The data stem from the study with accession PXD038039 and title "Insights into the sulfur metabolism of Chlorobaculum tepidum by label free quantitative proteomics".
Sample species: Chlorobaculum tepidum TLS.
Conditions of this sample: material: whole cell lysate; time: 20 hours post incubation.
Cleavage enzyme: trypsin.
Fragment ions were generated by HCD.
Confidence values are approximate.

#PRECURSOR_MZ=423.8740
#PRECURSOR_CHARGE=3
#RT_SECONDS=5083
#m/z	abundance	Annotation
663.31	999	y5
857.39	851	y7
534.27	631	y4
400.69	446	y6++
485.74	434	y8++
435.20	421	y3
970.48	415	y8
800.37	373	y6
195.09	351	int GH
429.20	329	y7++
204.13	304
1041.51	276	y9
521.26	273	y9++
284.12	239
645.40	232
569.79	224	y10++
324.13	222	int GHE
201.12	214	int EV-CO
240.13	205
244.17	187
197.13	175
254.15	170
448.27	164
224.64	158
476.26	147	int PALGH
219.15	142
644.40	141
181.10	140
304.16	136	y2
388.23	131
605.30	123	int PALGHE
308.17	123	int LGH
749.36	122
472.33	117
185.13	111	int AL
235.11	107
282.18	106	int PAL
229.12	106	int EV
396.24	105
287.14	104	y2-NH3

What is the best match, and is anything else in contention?
MPALGHEVMER - very high, 99%

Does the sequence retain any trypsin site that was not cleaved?
Zero.